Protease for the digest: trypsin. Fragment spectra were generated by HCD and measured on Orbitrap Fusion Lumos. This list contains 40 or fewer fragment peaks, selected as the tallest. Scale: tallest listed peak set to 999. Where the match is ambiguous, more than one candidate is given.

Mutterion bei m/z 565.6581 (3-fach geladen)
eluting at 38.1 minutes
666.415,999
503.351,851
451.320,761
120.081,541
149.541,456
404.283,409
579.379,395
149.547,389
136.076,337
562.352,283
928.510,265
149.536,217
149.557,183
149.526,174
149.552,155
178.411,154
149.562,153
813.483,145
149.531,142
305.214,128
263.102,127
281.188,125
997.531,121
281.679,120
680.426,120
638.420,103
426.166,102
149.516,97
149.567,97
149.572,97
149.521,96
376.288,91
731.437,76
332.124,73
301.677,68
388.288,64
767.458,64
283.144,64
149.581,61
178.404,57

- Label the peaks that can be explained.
  451.320 y1, 579.379 y2, 680.426 y3, 767.458 y4, 404.283 b1, 503.351 b2, 666.415 b3, 813.483 b4, 928.510 b5, 562.352 y2-NH3, 281.679 y2-NH3++, 997.531 b6-H2O, 376.288 a1, 638.420 a3, 263.102 int FD, 426.166 int YFD, 120.081 Imm-F, 136.076 Imm-Y, 305.214 tag ion

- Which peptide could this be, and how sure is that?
  #1 [TMTpro]-VVYFDSTQK[TMTpro] [secure]

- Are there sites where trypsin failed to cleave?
  The peptide contains none.

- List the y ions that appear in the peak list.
  y1, y2, y3 and y4.

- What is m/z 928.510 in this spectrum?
  The peak at m/z 928.510 is b5: the first 5 residues (VVYFD), charge 1+.

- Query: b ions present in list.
  b1, b2, b3, b4 and b5.